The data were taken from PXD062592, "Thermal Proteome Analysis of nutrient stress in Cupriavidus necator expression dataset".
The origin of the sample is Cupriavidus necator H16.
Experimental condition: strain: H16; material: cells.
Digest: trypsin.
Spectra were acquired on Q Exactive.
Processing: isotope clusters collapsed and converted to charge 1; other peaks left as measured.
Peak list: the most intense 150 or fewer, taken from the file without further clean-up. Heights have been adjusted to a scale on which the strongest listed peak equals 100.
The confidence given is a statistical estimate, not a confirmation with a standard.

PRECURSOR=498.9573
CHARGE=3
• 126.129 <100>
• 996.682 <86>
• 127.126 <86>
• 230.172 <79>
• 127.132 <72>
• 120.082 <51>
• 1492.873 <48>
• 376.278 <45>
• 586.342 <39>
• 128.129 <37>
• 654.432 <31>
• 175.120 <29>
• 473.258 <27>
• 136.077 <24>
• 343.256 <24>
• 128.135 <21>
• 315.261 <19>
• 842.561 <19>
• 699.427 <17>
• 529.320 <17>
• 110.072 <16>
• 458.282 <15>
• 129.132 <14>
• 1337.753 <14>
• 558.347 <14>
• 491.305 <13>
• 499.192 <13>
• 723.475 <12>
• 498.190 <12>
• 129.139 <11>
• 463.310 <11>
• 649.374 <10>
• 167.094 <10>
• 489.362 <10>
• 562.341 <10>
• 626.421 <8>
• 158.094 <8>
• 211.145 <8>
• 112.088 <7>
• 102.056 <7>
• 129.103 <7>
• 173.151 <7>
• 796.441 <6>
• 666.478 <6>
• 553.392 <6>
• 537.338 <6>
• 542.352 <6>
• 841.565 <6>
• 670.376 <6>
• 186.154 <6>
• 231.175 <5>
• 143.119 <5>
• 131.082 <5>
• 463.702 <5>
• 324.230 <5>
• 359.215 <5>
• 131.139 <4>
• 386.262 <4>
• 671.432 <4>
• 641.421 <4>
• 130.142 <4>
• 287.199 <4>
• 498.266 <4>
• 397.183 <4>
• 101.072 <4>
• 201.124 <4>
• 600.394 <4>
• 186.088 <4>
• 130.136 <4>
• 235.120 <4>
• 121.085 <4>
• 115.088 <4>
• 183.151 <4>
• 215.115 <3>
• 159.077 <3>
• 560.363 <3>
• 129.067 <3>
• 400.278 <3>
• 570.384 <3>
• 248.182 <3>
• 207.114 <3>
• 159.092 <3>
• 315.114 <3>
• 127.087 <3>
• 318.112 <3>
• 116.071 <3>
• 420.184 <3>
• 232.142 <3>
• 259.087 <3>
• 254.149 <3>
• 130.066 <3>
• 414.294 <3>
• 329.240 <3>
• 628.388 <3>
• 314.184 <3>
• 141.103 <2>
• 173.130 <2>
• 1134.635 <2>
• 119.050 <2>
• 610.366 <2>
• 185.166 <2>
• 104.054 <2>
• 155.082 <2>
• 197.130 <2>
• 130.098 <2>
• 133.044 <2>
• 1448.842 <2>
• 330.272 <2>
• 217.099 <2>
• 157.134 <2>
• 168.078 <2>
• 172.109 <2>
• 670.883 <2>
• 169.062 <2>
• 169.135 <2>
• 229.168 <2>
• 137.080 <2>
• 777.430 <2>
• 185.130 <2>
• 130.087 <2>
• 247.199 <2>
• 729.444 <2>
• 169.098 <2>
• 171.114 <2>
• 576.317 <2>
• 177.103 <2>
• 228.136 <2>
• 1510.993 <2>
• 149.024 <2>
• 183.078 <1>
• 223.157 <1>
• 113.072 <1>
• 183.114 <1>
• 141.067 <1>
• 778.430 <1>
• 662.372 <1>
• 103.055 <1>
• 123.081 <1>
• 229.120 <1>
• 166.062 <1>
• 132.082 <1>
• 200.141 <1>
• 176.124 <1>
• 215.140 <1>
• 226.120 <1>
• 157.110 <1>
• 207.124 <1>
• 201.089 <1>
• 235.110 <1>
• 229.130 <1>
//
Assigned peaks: 376.278 [y1 +K[+229.1629]], 491.305 [y2 +D], 562.341 [y3 +A], 649.374 [y4 +S], 796.441 [y5 +F], 359.215 [b1 +[+229.1629]-E], 473.258 [b2 +N], 586.342 [b3 +L], 699.427 [b4 +L], 558.347 [a3], 671.432 [a4], 102.056 [immonium E], 120.082 [immonium F], 230.172 [intact tag], 126.129 [tag reporter], 127.126 [tag reporter], 127.132 [tag reporter], 128.129 [tag reporter], 128.135 [tag reporter], 129.132 [tag reporter], 129.139 [tag reporter], 130.136 [tag reporter], 130.142 [tag reporter], 131.139 [tag reporter], 121.085 [immonium F iso1], 231.175 [intact tag iso1]
Top candidate: [+229.1629]-ENLLFSADK[+229.1629]
Probability correct: 99%
Runners-up: none close
Molecular formula: C62[13C]8H113N13[15N]2O20
Taxon: Cupriavidus necator
Measured neutral mass: 1493.850 Da
Order not shown by the fragments: none